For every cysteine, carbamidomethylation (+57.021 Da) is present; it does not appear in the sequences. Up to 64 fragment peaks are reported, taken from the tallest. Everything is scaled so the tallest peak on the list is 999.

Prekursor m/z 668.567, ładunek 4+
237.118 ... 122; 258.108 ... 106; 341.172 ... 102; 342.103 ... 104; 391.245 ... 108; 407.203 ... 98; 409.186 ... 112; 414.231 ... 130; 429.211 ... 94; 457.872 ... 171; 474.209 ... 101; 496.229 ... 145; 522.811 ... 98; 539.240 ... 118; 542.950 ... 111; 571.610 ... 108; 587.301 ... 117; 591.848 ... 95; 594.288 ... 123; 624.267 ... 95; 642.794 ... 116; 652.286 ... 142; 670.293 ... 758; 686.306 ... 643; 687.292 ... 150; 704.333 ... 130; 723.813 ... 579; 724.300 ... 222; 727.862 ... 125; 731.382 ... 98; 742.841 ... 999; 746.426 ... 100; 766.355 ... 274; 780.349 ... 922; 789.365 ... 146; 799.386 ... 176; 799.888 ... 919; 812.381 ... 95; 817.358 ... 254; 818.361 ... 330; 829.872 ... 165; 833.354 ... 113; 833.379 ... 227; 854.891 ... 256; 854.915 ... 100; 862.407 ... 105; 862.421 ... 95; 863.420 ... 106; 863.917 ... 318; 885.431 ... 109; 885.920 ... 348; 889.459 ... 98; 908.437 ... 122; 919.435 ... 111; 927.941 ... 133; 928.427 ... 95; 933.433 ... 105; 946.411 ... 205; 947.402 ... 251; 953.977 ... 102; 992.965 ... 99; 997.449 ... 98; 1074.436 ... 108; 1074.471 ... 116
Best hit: HVGFDNFEQLLSGAHWMDQHFR
Conf.: probable, 90%
Elemental formula: C121H167N35O33S
Share of listed intensity explained: 38%
Cleavages seen: 10 of 21
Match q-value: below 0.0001
Taxon: Homo sapiens
Specificity: one end was not made by the enzyme
Matched peaks: y4 = 587.301; y6 = 833.379; y10^2+ = 642.794; y11^2+ = 686.306; y11^3+ = 457.872; y12^2+ = 742.841; y13^2+ = 799.386; y14^2+ = 863.420; y15^2+ = 927.941; y20^3+ = 812.381; b6 = 670.293; b7 = 817.358; b7^2+ = 409.186; b8 = 946.411; b9 = 1074.471; b10^2+ = 594.288; y14-NH3^2+ = 854.915; y15-NH3^2+ = 919.435; y16-NH3^2+ = 992.965; b6-H2O = 652.286; a7 = 789.365

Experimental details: Sampled organism(s): Homo sapiens. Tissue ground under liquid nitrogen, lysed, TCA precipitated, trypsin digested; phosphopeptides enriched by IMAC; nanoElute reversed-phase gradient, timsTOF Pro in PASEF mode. Sample conditions: material: esophagogastric junction tissue. Proteolysis was carried out with trypsin.